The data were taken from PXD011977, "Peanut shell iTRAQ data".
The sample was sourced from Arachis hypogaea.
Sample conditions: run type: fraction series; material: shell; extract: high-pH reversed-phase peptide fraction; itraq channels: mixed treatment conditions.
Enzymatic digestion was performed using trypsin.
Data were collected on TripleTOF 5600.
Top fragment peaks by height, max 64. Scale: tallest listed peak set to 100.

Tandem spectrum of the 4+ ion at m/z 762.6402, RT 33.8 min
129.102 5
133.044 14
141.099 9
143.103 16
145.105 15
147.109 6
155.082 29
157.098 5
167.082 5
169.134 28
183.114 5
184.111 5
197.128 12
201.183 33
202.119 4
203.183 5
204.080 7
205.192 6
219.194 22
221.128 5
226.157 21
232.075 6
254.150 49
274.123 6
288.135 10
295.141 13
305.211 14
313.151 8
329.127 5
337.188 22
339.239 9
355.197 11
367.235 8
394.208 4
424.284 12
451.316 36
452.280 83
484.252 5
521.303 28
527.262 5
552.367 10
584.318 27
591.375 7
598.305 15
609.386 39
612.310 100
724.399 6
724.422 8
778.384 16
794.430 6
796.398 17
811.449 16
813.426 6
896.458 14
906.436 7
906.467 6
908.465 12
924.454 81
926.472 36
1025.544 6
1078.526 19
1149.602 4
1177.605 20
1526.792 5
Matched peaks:
internal-GV-CO: 129.102
imm C(cam): 133.044
internal-PG: 155.082
internal-GV: 157.098
internal-PV-CO: 169.134
internal-PV: 197.128
internal-C[Carbamidomethyl]A-CO: 204.080
internal-C[Carbamidomethyl]A: 232.075
internal-PGV: 254.150
internal-IC[Carbamidomethyl]: 274.123
internal-PSQ-H2O: 295.141
whole tag: 305.211
internal-PSQ: 313.151
internal-C[Carbamidomethyl]AP: 329.127
internal-PVGT: 355.197
internal-PGVI: 367.235
a1: 424.284
y1: 451.316
b1: 452.280
internal-PGVIC[Carbamidomethyl]: 527.262
y2: 552.367
a2: 584.318
y3-H2O: 591.375
internal-PGVIC[Carbamidomethyl]A: 598.305
y3: 609.386
b2: 612.310
y4: 724.422
b4-H2O: 778.384
y5-NH3: 794.430
b4: 796.398
y5: 811.449
a5: 896.458
b5-H2O: 906.436
y6-H2O: 908.465
b5: 924.454
y6: 926.472
y7: 1025.544
b7: 1078.526
a8: 1149.602
b8: 1177.605
y12: 1526.792
Peptide: [iTRAQ8plex]-FC[Carbamidomethyl]PSQPGVIC[Carbamidomethyl]APVGTFVDSDGTK[iTRAQ8plex] 99%
Modified residues: an iTRAQ 8-plex tag on the N-terminus, carbamidomethylation on C2, carbamidomethylation on C10 and an iTRAQ 8-plex tag on K23 | Formula: C120[13C]14H211N33[15N]2O41S2 | Error: -1.2 ppm | Intensity explained: 76% | Backbone bonds with an ion: 14 of 22 | Protein match: Uncharacterized protein (Ahy_A05g023646, A0A445D4P4) | Species: Arachis hypogaea | Neutral mass: 3046.532 Da | Residues whose order the peaks leave open: P3-S4, P6-G7, I9-A11, P12-F16